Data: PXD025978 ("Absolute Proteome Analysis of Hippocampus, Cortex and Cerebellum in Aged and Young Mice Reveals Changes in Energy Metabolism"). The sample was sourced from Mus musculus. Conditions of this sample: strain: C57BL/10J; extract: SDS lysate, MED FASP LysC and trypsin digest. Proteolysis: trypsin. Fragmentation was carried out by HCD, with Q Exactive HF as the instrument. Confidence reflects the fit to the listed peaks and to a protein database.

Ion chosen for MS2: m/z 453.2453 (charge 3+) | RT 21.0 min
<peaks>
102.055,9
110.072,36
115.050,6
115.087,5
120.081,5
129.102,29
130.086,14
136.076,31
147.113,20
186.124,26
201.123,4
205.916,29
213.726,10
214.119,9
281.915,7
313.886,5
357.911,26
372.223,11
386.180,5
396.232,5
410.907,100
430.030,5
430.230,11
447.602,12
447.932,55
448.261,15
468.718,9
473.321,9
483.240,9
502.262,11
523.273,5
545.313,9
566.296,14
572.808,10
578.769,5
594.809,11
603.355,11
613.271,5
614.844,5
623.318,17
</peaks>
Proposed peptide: NVVENQAAARTGK
How sure: very likely, 90%
Other candidates: none close
Modifications: none; Chemical formula: C55H96N20O20; Matched intensity: 21%; Bond coverage: 4 of 12; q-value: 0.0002; Source protein: Next to BRCA1 gene 1 protein (Nbr1, P97432); Position in protein: 97-109; Stretches of unproven order: N1-V2, E4-A7, A8-G12
Labelled peaks:
E immonium 102.055
y1-H2O 129.102
y1-NH3 130.086
y1 147.113
a2 186.124
b2 214.119
y10++ 523.273
y11++ 572.808
y6 603.355